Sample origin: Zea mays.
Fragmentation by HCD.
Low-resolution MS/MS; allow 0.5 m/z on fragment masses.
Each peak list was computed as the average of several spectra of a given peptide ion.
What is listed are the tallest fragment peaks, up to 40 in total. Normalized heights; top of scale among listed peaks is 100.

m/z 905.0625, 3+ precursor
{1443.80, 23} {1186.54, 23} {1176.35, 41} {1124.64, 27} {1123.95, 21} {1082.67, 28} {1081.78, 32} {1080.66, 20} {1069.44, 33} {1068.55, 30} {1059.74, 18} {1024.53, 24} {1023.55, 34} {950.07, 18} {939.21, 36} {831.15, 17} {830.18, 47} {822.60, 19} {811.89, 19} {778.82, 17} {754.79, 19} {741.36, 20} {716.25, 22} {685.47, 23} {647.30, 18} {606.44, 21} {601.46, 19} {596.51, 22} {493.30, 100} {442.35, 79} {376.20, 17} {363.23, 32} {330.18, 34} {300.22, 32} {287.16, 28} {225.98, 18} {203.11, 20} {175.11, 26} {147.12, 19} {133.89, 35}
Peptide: MAC[+57.0215]SQGSDAFSQSGLYSNHQDIGPR (99%)
Modifications: carbamidomethylation on C3 | Calculated monoisotopic mass: 2712.1657 Da | Share of listed intensity explained: 42%
Assigned peaks: y1 or a2 = 175.11; b2 = 203.11; b3 = 363.23; y4 = 442.35; y6 = 685.47; y7 = 822.60; y15²⁺ = 830.18; y17²⁺ = 939.21; y9 = 1023.55; y9 13C = 1024.53; y20-H2O²⁺ = 1059.74; y20²⁺ = 1068.55; y22²⁺ = 1176.35; y10 = 1186.54; y13 = 1443.80